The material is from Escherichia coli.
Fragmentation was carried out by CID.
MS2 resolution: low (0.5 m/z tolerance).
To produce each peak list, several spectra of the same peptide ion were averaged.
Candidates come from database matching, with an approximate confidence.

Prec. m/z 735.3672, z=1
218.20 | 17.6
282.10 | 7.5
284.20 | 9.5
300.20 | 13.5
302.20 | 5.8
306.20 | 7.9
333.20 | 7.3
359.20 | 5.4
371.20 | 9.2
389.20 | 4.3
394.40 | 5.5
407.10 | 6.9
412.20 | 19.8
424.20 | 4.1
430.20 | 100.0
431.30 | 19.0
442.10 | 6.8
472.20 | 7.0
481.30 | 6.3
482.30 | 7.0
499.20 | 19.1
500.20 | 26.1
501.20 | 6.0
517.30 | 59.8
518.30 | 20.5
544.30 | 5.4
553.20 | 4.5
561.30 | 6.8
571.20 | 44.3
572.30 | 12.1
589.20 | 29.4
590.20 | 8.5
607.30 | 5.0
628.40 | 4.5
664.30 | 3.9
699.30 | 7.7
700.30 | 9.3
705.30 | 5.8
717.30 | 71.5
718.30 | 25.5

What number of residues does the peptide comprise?
It has 7 residues.

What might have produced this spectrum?
AFSPDAK [0.99]

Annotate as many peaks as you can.
y2: 218.20
y4: 430.20
y5: 517.30
b6: 589.20
y4-H2O: 412.20
y5-H2O: 499.20
b5-H2O: 500.20
b6-H2O: 571.20
prec-H2O: 717.30
y4 M+1: 431.30
b5-H2O M+1: 501.20
b6-H2O M+1: 572.30
b6 M+1: 590.20

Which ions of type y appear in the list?
y2, y4 and y5.